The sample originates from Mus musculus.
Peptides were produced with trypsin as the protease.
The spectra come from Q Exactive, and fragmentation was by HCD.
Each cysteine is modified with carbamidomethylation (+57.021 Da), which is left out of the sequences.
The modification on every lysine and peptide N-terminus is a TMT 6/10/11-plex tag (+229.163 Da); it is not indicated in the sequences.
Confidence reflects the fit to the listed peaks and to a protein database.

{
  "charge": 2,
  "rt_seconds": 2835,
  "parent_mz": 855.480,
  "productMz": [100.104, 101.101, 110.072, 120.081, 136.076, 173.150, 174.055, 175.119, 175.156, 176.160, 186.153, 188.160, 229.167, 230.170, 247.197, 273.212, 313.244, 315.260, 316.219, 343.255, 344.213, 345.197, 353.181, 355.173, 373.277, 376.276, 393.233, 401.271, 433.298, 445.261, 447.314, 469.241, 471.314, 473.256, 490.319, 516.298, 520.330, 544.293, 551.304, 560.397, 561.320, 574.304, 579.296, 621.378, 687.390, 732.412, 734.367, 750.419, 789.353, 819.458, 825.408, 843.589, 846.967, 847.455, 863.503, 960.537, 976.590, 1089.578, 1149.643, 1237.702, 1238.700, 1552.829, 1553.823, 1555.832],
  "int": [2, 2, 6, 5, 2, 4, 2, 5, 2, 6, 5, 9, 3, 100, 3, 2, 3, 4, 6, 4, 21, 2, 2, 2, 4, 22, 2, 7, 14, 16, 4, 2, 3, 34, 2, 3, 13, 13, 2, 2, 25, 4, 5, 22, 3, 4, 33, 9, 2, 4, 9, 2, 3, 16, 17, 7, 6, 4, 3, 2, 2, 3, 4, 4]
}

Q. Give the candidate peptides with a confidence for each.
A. NEAW(kyn)ILETSGK
Estimated probability: 0.90

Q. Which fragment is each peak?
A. 230.170 cleaved tag, 316.219 a1, 344.213 b1, 376.276 y1, 433.298 y2, 445.261 a2, 473.256 b2, 516.298 a3, 520.330 y3, 544.293 b3, 621.378 y4, 732.412 y5-18, 734.367 b4, 750.419 y5, 819.458 a5, 846.967 prec-17^2, 847.455 b5, 863.503 y6, 960.537 b6, 976.590 y7, 1089.578 b7, 1149.643 y8-17, 1237.702 y9, 1238.700 y9 isotope

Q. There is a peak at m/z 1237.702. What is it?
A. The m/z 1237.702 peak is y9, meaning the last 9 residues (AWILETSGK), charge 1+.